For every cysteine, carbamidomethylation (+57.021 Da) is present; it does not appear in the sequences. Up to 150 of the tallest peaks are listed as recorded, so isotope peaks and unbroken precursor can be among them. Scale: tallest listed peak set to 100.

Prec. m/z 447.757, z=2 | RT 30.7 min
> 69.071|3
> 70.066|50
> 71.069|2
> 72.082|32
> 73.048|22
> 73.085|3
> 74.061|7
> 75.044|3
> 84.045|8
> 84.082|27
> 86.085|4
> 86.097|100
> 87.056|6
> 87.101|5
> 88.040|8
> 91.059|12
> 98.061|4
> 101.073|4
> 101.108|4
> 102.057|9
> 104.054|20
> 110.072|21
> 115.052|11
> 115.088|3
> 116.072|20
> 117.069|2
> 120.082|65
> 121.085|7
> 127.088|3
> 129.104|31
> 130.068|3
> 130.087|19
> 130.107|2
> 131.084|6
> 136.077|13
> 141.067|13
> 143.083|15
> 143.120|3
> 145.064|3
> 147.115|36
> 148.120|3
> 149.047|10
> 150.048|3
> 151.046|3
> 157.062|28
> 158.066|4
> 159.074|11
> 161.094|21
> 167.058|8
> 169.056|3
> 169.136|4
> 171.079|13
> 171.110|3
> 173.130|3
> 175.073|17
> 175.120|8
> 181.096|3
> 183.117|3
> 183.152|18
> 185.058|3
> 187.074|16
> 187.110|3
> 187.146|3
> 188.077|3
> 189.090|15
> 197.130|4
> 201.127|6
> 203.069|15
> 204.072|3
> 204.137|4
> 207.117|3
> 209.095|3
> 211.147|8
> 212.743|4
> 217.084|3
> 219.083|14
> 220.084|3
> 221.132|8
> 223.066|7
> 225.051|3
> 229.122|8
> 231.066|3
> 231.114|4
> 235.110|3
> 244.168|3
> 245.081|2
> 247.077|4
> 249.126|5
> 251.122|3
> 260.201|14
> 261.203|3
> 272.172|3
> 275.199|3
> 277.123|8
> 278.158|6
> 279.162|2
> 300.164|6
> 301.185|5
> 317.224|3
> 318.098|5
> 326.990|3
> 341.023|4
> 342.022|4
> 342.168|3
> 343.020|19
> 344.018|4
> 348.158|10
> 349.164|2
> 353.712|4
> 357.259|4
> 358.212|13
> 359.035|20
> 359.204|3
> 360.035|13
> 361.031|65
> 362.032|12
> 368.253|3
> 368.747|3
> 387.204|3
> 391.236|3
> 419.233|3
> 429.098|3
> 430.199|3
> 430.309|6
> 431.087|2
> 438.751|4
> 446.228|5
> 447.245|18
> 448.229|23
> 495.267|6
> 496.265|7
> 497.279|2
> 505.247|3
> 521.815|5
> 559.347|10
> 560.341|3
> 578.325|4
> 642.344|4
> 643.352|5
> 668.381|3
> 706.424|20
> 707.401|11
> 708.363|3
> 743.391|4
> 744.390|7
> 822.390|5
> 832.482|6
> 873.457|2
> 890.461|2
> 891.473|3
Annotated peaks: 72.082 -> Imm-V; 73.085 -> Imm-V M+1; 74.061 -> Imm-T; 84.045 -> Imm-E-H2O; 84.082 -> Imm-K-NH3; 86.097 -> Imm-L/I; 87.101 -> Imm-L/I M+1; 101.108 -> Imm-K; 102.057 -> Imm-E; 120.082 -> Imm-F; 121.085 -> Imm-F M+1; 129.104 -> y1-H2O; 130.087 -> y1-NH3; 130.107 -> y1-H2O M+1; 147.115 -> y1; 148.120 -> y1 M+1; 161.094 -> a2; 171.079 -> b2-H2O; 189.090 -> b2; 260.201 -> y2; 261.203 -> y2 M+1; 348.158 -> internal FEA; 349.164 -> internal FEA M+1; 353.712 -> y6(2+); 430.309 -> y4; 438.751 -> precursor-H2O(2+); 559.347 -> y5; 706.424 -> y6
Ranking:
1. STFEAVLK - 0.65
2. none of these - 0.35
Neutral mass: 893.499 Da

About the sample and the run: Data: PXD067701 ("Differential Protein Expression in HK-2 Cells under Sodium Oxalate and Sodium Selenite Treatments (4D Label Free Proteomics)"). Derived from Homo sapiens. The proteins underwent trypsin digestion. Fragmentation was carried out by HCD, with Q Exactive as the instrument.